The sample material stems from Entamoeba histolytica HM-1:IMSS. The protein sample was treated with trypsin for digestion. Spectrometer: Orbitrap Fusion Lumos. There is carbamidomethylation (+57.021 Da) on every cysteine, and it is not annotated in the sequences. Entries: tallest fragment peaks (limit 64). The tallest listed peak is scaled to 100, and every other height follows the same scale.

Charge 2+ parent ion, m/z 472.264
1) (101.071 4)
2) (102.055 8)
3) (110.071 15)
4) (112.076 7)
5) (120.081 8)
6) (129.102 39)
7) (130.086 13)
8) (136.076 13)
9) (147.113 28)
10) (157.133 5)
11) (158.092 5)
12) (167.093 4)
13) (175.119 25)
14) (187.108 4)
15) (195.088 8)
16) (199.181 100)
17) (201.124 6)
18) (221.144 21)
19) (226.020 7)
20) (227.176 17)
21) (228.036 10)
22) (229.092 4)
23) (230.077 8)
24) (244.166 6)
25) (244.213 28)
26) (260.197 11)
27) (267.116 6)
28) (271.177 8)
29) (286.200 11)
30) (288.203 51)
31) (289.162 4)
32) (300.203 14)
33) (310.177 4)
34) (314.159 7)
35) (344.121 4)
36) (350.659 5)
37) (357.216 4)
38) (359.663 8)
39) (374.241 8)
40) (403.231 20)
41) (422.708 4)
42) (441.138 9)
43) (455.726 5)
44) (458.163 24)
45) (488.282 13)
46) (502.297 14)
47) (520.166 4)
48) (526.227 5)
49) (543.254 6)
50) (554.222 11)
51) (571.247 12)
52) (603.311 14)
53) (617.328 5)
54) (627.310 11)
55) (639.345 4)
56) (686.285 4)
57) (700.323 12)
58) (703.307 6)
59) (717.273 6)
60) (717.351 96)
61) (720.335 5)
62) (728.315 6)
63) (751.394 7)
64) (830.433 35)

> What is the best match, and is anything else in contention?
1) IINDNNIK - confident, 99%

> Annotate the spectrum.
147.113 (y1) | 260.197 (y2) | 374.241 (y3) | 488.282 (y4) | 603.311 (y5) | 717.351 (y6) | 830.433 (y7) | 227.176 (b2) | 129.102 (y1-H2O) | 130.086 (y1-NH3) | 357.216 (y3-NH3) | 700.323 (y6-NH3) | 199.181 (a2) | 229.092 (internal-NN) | 230.077 (internal-ND) | 344.121 (internal-NDN) | 458.163 (internal-NDNN)

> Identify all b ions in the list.
b2.

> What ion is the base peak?
The ion a2 accounts for m/z 199.181: the first 2 residues (II), charge 1+, minus CO.

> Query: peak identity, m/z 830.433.
Ion: y7. m/z: 830.433. Corresponds to the last 7 residues (INDNNIK), charge 1+.

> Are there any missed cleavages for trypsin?
Missed cleavages: none.